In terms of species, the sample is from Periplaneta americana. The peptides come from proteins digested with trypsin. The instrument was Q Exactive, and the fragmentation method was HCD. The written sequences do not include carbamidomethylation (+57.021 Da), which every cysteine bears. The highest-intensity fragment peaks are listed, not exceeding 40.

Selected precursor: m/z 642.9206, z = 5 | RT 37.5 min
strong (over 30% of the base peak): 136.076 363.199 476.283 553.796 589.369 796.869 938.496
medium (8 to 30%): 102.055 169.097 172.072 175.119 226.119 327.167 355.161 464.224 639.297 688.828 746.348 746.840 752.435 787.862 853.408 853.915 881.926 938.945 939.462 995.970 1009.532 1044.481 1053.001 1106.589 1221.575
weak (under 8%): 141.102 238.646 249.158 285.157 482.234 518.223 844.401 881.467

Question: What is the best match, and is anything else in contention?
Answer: TDKHPPKDWGDVDTLGNLDPAGEYIISTR - 99%

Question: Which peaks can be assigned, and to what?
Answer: 102.055 imm. E, 136.076 imm. Y, 141.102 int(PA-CO), 169.097 int(PA), 172.072 int(GN), 175.119 y1, 226.119 b6^3+, 238.646 y4^2+, 285.157 int(LGN), 327.167 b3-H2O, 355.161 int(PAGE), 363.199 y3, 464.224 b4-H2O, 476.283 y4, 482.234 b4, 518.223 int(PAGEY), 553.796 y10^2+, 589.369 y5, 639.297 b11^2+, 688.828 b12^2+, 746.348 b13^2+, 752.435 y6, 787.862 b14-H2O^2+, 796.869 b14^2+, 844.401 b15-H2O^2+, 853.408 b15^2+, 853.915 b15^2+ isotope, 881.467 y7, 881.926 b16^2+, 938.496 y8, 938.945 b17^2+, 1009.532 y9, 1044.481 b19-NH3^2+, 1053.001 b19^2+, 1106.589 y10, 1221.575 b23-NH3^2+

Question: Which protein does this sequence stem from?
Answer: Arginine kinase (ANN_00119, A0ABQ8TS97), residues 363 to 391 (other genes whose proteins hold it: 3).

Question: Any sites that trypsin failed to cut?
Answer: Missed sites: 2, after K3 and K7.